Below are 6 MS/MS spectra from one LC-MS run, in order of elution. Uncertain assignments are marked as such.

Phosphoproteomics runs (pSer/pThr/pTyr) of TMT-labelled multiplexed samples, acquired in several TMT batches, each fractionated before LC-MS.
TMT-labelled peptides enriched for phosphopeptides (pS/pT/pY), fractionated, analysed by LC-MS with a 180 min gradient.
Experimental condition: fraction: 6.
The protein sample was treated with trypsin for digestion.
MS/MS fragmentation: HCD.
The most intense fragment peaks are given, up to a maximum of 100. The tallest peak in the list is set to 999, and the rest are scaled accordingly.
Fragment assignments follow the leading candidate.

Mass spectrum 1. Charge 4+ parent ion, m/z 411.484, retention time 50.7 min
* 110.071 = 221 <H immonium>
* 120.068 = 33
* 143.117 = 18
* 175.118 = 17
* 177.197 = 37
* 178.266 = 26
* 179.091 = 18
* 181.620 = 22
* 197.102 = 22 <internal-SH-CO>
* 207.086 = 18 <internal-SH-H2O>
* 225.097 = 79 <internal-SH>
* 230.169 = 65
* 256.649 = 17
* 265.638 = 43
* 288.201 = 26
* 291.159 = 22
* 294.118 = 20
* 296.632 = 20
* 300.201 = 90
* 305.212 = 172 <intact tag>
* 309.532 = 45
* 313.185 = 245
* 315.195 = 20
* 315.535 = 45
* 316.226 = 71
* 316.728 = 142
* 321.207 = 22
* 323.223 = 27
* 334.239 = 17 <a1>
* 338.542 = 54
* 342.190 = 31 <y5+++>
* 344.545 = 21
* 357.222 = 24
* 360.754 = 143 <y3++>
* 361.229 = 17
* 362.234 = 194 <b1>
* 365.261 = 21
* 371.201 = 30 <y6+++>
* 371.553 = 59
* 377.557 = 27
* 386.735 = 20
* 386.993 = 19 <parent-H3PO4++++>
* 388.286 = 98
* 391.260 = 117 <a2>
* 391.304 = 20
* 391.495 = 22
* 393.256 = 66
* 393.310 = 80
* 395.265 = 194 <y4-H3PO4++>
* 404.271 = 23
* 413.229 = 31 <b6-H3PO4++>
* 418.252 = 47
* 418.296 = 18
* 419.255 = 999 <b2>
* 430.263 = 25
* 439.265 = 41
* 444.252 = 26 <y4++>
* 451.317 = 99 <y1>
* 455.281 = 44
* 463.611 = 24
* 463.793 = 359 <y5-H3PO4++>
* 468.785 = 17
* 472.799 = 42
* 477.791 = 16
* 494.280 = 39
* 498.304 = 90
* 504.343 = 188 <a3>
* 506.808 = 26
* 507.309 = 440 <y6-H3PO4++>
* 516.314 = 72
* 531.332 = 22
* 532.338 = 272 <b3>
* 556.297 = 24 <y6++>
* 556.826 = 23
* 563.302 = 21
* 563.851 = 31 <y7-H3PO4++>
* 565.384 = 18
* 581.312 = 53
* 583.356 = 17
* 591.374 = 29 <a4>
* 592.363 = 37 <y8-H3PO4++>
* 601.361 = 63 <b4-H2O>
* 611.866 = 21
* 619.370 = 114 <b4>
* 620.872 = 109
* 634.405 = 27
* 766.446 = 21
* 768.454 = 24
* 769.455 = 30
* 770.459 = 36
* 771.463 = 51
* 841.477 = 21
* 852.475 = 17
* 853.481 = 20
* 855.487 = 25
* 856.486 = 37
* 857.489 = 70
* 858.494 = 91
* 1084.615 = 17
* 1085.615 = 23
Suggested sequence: [TMTpro]-GGLSHS[Phospho]LRK[TMTpro] [firm, 99%]

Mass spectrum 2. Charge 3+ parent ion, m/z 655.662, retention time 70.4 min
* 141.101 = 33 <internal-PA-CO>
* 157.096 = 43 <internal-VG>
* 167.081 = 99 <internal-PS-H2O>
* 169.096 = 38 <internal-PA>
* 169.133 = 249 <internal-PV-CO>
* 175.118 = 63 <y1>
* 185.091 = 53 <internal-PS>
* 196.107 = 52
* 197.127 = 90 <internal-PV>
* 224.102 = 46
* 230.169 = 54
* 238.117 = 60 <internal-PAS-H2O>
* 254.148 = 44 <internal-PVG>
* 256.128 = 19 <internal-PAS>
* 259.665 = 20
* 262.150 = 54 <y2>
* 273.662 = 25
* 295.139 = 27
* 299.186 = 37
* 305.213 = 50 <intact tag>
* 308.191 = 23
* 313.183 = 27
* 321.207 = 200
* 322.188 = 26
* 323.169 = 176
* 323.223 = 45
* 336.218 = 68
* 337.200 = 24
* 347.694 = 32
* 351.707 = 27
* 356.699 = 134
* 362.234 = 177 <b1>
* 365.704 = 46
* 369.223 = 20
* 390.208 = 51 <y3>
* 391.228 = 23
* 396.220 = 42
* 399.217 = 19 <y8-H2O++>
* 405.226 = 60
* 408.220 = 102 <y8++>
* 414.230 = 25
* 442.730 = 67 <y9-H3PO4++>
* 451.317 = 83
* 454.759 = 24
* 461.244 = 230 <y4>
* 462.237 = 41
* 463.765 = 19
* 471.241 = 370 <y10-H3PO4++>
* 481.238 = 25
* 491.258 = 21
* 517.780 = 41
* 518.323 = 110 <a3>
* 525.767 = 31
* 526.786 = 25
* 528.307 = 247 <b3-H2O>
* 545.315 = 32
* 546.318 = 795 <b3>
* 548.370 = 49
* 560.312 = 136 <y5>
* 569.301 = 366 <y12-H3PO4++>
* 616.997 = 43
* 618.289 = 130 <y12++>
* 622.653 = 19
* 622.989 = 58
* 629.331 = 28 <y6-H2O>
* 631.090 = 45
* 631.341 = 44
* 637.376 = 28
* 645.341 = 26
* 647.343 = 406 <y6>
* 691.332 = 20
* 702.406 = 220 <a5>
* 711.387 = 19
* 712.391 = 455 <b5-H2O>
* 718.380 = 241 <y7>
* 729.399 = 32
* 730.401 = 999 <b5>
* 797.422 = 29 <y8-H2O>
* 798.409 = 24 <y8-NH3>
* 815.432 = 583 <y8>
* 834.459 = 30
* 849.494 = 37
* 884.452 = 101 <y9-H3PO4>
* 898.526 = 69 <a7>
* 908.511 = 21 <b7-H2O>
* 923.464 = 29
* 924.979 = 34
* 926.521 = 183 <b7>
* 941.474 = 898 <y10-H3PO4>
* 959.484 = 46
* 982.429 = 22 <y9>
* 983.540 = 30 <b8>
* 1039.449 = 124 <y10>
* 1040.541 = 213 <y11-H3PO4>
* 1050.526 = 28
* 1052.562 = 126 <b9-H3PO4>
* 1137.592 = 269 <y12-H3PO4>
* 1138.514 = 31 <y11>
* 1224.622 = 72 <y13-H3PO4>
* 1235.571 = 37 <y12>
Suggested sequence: [TMTpro]-GPSPSPVGS[Phospho]PASVAQSR [firm, 99%]

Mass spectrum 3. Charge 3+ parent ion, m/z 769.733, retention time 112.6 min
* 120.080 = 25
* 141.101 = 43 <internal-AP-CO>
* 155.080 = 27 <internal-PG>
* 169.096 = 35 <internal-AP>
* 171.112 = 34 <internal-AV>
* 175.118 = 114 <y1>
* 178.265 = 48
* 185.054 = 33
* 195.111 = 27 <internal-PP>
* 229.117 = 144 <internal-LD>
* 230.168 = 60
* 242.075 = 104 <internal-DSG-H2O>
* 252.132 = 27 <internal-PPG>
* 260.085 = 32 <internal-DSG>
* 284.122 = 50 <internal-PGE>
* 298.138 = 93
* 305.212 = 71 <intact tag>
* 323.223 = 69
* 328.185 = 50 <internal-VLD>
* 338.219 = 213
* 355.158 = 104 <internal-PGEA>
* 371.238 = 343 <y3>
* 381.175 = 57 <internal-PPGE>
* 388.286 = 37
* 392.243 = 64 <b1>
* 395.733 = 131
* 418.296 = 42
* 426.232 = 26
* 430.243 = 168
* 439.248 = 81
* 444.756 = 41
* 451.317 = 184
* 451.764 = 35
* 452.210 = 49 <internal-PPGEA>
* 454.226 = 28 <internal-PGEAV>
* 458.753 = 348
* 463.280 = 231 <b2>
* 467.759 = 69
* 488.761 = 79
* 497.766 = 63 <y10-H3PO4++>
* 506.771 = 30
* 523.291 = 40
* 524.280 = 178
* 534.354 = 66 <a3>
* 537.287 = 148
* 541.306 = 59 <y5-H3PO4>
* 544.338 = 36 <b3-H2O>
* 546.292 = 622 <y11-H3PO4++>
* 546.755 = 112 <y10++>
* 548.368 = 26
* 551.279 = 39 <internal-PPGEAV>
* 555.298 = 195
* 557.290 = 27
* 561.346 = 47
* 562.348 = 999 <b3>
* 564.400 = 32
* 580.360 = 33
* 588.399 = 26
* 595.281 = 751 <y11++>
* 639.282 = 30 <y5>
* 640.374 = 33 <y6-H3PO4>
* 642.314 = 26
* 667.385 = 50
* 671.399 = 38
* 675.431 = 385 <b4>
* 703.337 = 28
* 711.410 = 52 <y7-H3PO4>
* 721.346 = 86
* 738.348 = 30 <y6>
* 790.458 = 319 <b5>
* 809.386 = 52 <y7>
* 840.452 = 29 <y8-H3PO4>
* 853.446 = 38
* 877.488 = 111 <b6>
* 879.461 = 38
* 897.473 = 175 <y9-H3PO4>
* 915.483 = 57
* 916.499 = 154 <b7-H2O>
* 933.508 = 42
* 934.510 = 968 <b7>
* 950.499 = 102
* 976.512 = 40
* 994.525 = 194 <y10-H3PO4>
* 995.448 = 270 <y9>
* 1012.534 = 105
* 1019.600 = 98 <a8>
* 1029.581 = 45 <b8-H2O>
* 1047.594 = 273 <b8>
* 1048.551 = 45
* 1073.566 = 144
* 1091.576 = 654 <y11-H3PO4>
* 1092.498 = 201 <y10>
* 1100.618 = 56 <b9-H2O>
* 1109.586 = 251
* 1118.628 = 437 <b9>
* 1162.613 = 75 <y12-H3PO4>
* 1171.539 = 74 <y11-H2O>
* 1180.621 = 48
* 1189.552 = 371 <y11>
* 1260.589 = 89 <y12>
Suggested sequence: [TMTpro]-SAVLDSGLAPPGEAVTS[Phospho]PVR [good, 90%] / [TMTpro]-SAVLDSGLAPPGEAVT[Phospho]SPVR [speculative, 5%]
Same sequence; the site is what is uncertain.

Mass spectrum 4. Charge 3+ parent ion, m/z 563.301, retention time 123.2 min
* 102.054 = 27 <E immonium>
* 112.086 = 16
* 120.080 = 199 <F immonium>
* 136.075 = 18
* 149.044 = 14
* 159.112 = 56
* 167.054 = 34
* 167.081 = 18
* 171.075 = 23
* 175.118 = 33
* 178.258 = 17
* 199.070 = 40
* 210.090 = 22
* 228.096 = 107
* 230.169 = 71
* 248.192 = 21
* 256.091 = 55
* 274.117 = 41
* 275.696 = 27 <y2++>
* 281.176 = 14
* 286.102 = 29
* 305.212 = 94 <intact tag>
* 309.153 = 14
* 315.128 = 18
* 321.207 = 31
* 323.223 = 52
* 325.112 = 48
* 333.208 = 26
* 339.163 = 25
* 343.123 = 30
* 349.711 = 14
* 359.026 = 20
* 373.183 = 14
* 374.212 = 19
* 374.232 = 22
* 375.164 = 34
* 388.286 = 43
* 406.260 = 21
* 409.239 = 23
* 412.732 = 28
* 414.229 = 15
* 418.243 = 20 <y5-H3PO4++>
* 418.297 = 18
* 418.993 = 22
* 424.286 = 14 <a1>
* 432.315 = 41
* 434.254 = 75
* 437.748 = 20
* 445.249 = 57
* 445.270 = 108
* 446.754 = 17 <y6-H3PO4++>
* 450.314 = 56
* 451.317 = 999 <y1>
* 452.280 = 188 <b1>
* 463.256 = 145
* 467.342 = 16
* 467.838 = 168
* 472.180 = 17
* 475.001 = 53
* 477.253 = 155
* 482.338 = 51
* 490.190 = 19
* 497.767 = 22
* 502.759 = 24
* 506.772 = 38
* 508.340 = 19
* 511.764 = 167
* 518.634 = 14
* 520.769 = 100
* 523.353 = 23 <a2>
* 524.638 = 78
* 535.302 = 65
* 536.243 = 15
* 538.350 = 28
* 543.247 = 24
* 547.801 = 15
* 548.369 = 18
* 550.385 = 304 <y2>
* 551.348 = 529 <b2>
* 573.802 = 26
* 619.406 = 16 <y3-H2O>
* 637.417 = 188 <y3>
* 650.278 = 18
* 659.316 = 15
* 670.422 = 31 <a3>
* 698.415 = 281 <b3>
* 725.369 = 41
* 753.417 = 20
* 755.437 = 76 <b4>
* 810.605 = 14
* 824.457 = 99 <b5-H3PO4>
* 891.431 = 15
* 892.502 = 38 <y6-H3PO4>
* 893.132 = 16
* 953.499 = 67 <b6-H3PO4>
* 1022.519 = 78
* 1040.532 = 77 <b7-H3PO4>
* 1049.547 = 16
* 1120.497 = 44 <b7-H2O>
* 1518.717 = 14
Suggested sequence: [TMTpro]-FVFGS[Phospho]ESVK[TMTpro] [firm, 99%]

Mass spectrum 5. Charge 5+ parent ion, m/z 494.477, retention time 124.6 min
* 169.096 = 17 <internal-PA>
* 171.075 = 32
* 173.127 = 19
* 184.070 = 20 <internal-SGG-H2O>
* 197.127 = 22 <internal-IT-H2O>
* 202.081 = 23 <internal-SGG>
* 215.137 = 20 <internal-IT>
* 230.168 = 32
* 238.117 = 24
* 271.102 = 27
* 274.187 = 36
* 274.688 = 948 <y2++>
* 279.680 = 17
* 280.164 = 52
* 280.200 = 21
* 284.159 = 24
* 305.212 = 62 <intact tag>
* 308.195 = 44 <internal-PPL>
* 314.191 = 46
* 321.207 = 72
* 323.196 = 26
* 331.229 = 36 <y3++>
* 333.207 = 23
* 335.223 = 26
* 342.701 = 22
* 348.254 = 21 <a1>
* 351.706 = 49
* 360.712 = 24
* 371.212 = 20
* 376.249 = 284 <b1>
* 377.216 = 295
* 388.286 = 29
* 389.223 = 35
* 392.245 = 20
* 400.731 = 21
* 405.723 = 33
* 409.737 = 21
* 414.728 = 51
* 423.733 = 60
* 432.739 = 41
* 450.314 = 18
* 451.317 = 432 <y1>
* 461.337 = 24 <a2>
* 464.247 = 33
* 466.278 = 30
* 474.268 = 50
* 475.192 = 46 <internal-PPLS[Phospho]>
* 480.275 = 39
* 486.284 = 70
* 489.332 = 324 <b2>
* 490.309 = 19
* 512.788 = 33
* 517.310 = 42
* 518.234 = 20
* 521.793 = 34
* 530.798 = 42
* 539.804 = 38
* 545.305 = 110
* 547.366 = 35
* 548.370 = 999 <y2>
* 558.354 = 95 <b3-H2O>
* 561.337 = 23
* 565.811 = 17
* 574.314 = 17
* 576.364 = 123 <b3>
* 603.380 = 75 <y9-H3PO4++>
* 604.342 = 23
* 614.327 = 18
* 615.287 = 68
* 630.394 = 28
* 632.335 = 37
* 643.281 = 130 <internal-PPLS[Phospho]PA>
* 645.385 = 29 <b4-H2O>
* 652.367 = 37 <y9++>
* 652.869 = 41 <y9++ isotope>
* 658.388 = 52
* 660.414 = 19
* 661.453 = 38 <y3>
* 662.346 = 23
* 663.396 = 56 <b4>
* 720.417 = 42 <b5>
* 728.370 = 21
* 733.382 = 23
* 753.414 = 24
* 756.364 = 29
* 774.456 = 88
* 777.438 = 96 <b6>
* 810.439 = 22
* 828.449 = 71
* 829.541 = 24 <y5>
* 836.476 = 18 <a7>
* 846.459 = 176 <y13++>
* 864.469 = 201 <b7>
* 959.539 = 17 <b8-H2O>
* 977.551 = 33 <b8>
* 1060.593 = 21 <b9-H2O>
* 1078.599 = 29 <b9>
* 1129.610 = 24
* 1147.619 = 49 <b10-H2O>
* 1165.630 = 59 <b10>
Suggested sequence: [TMTpro]-ALSSGGSITSPPLS[Phospho]PALPK[TMTpro] [good, 95%]

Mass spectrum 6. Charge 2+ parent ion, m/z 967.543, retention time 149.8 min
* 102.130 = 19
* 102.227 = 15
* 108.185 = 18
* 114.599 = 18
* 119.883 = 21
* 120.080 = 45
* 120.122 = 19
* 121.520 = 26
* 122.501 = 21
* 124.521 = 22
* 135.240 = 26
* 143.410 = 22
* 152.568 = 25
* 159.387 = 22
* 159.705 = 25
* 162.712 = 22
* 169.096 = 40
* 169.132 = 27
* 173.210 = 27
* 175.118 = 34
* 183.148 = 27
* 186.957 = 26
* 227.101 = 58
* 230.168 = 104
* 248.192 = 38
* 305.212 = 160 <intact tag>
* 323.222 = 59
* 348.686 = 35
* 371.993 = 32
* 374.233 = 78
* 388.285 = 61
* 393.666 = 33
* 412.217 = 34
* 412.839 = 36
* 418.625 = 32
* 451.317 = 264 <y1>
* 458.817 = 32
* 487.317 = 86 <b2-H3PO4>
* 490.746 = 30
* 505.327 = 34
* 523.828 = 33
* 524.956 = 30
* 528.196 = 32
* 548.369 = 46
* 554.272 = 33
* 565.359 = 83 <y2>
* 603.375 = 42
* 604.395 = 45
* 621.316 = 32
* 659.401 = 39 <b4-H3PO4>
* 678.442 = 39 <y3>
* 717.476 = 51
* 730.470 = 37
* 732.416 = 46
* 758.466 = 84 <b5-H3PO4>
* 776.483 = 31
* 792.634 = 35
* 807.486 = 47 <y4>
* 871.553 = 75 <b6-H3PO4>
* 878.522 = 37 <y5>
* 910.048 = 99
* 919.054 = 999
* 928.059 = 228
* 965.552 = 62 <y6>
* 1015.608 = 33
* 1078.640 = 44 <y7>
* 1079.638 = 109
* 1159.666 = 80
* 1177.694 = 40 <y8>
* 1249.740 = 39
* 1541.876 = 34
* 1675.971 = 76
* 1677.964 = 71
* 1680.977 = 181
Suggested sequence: [TMTpro]-S[Phospho]LTAVLSAELNK[TMTpro] [tentative, 60%] / [TMTpro]-SLT[Phospho]AVLSAELNK[TMTpro] [speculative, 35%]
Same sequence; the site is what is uncertain.